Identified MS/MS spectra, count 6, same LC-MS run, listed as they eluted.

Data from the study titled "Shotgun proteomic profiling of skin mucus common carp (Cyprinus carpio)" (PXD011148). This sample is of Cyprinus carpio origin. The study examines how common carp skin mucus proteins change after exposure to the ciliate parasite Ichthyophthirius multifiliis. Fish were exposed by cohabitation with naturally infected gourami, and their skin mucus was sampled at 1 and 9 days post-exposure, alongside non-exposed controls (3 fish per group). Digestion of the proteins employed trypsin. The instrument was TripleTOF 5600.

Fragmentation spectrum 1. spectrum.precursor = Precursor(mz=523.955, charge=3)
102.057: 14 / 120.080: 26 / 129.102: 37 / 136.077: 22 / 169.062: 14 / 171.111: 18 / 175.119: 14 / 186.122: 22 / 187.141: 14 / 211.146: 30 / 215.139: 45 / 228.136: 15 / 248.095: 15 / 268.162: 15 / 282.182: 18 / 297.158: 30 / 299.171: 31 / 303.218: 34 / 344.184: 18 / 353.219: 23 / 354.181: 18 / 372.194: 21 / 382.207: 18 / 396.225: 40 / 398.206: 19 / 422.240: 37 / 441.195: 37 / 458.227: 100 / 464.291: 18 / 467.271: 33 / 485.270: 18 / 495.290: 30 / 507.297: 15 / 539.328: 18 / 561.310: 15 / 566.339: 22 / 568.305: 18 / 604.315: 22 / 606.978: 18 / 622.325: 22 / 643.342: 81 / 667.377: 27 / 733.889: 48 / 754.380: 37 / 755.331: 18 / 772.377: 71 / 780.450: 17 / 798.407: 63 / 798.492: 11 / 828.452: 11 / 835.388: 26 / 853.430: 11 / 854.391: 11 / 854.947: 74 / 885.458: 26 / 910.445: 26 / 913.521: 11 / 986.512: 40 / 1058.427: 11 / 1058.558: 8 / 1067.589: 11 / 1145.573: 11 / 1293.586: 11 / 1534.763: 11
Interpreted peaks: {"y4": 458.23, "y6 +GK": 643.34, "y7 +E": 772.38, "y8 +L": 885.46, "y9 +T": 986.51, "b2 +LG": 171.11, "b3 +G": 228.14, "b4 +A": 299.17, "b6 +SV": 485.27, "y4-17": 441.20, "y5-18": 568.31, "y7-18": 754.38, "y10-18": 1067.59, "b7-18": 566.34, "b8-18": 667.38, "b9-18": 780.45}
Proposed sequence: LGGASVVTLEGKPLND
Confidence: 99%
Formula: C68H116N18O24
Bond coverage: 9 of 15
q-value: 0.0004
Neutral mass: 1568.843 Da

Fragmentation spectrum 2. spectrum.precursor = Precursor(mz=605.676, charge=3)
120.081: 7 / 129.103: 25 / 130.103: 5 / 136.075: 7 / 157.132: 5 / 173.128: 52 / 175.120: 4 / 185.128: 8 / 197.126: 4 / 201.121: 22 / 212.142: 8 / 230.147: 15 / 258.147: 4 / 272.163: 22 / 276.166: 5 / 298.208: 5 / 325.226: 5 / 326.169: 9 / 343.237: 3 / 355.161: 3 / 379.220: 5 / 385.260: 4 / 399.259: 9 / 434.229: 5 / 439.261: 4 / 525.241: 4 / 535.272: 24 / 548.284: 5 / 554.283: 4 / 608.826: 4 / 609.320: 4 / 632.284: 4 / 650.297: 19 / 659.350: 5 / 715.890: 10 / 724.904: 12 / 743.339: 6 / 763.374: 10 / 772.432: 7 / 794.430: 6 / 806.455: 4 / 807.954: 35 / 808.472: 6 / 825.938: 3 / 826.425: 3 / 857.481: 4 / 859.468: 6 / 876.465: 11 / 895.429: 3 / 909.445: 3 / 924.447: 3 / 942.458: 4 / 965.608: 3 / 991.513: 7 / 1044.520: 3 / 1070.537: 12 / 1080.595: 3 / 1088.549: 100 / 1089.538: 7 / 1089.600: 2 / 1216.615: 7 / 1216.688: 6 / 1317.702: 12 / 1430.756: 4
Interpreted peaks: {"y4": 434.23, "y5 +T": 535.27, "y6 +D": 650.30, "y7 +I": 763.37, "y8 +L": 876.47, "y9 +D": 991.51, "y10 +P": 1088.55, "y11^2 +K": 608.83, "y12 +T": 1317.70, "y12^2": 659.35, "y13 +L": 1430.76, "y13^2": 715.89, "y14^2 +I": 772.43, "y15^2 +A": 807.95, "y16^2 +V": 857.48, "b2 +TV": 201.12, "b3 +A": 272.16, "y1-18": 129.10, "y2-18": 258.15, "y6-18": 632.28, "y10-18": 1070.54, "b16-18^2": 825.94, "a2": 173.13, "AI-28 internal": 157.13, "AI internal": 185.13, "PDL internal": 326.17, "AILT internal": 399.26, "PDLID internal": 554.28}
Proposed sequence: TVAILTKPDLIDTGTEK
Confidence: 99%
Formula: C80H139N19O28
Bond coverage: 13 of 16
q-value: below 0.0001
Neutral mass: 1814.006 Da

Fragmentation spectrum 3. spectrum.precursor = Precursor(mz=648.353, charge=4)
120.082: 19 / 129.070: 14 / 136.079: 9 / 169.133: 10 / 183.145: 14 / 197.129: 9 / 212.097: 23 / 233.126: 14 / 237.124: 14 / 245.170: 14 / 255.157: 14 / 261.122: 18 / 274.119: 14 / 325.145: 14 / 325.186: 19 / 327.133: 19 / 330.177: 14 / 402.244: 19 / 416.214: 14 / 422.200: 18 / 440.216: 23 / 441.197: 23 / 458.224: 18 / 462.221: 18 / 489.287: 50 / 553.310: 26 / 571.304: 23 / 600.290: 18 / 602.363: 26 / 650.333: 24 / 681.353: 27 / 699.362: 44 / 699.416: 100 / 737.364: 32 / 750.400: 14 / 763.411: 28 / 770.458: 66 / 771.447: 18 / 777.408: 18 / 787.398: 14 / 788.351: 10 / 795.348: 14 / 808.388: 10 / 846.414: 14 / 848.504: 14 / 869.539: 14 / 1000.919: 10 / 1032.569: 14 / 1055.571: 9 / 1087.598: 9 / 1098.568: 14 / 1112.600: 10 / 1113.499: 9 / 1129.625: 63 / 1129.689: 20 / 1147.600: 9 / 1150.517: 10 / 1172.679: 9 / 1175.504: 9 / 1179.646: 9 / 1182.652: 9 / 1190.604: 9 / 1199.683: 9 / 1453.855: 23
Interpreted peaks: {"y4": 402.24, "y5 +S": 489.29, "y6 +I": 602.36, "y7 +P": 699.42, "y8 +A": 770.46, "y10 +YV": 1032.57, "y11 +P": 1129.63, "b4": 458.22, "b5 +L": 571.30, "b6 +Q": 699.36, "y11-17": 1112.60, "y22-17^2": 1179.65, "b3-18": 327.13, "b4-18": 440.22, "b4-17": 441.20, "b6-18": 681.35, "PV-28 internal": 169.13, "PV internal": 197.13, "PY-28 internal": 233.13, "PY internal": 261.12, "QPV internal": 325.19}
Proposed sequence: QSEILQPVQNPNLPYVAPISGGLR
Confidence: 90%
Formula: C116H188N32O35
Bond coverage: 10 of 23
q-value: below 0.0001
Neutral mass: 2589.383 Da

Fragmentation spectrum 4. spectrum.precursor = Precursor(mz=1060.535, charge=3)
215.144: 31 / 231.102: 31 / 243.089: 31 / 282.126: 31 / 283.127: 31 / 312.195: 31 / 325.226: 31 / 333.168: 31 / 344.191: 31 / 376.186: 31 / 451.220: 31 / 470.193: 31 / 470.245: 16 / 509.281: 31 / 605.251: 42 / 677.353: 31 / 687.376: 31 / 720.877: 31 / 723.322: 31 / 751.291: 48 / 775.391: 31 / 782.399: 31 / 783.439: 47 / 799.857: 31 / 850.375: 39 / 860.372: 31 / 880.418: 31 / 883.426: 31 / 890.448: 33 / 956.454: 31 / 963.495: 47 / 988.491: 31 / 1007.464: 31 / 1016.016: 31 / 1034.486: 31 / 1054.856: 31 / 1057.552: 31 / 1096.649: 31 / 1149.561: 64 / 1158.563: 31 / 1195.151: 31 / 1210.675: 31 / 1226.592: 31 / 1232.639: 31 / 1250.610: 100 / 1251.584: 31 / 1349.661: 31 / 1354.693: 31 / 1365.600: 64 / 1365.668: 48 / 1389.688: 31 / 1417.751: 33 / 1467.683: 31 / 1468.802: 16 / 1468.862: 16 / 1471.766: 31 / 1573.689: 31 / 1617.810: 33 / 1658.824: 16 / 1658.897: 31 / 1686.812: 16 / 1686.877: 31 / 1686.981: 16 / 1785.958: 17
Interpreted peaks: {"y3 +NSR": 376.19, "y6 +EMD": 751.29, "y7 +V": 850.38, "y10 +SVI": 1149.56, "y11 +T": 1250.61, "b8": 988.49, "b14": 1686.88, "b17^2 +KDT": 1016.02, "p-17^3": 1054.86}
Proposed sequence: AIFEEELRELQSQIKDTSVIVEMDNSR
Confidence: 90%
Formula: C135H223N37O49S
Bond coverage: 7 of 26
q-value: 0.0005
Neutral mass: 3178.583 Da

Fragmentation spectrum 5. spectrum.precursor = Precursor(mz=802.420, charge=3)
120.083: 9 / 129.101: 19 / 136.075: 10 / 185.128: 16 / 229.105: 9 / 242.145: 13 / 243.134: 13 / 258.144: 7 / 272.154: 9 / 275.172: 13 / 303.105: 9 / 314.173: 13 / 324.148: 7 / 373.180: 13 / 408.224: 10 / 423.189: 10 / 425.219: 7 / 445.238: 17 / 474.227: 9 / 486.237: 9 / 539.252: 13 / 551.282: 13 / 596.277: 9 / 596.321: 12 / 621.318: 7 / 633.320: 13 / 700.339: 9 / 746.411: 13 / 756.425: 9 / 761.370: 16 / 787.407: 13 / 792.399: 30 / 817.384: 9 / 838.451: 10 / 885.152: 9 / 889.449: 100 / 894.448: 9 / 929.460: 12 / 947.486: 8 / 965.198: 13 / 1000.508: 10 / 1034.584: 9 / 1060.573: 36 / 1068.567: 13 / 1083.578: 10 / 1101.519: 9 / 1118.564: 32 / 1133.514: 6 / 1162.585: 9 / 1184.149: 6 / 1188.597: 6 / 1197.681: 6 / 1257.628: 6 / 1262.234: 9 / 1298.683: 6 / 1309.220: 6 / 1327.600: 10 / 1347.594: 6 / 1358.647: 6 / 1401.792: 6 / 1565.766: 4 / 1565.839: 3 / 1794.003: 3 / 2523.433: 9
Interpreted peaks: {"y3 +NFK": 408.22, "y5 +GM": 596.28, "y7 +PV": 792.40, "y8 +P": 889.45, "y8^2": 445.24, "y10 +TQ": 1118.56, "b6": 633.32, "b7 +L": 746.41, "b9 +SN": 947.49, "b10 +L": 1060.57, "y1-18": 129.10, "y9-17": 1000.51, "y10-17": 1101.52, "y10-17^2": 551.28, "b9-18": 929.46, "GSL internal": 258.14, "immonium F": 120.08}
Proposed sequence: LLDFGSLSNLQVTQPPVGMNFK
Confidence: 90%
Formula: C109H173N27O32S
Bond coverage: 9 of 21
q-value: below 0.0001
Neutral mass: 2404.238 Da

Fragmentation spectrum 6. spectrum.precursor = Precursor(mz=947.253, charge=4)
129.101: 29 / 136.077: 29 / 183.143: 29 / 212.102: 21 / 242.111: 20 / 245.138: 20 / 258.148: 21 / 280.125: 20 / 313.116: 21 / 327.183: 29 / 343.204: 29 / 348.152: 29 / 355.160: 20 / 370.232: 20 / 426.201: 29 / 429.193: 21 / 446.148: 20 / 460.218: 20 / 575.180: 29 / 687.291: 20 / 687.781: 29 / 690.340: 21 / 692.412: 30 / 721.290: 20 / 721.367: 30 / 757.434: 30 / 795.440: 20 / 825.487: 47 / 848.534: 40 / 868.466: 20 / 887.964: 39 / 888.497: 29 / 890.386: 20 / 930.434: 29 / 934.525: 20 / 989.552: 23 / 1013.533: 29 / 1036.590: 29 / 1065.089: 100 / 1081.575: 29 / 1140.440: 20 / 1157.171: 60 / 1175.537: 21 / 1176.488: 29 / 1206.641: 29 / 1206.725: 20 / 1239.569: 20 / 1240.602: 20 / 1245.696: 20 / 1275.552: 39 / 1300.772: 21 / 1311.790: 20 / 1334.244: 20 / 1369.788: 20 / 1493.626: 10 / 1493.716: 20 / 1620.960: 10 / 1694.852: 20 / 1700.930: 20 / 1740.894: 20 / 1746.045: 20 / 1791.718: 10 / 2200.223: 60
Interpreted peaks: {"y6": 692.41, "y7 +R": 848.53, "y15^2": 887.96, "y18^2 +ALL": 1036.59, "y19^2 +G": 1065.09, "y20 +A": 2200.22, "y21^2 +L": 1157.17, "y25^2": 1334.24, "b4": 446.15, "b12": 1176.49, "b13 +V": 1275.55, "y11-17": 1300.77, "b3-18": 313.12, "b34-18^2": 1740.89, "TGV internal": 258.15}
Proposed sequence: SQDDEIGDGTTGVVVLAGALLEQAEQLLDRGIHPIR
Confidence: 90%
Formula: C162H269N47O57
Bond coverage: 11 of 35
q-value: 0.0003
Neutral mass: 3784.983 Da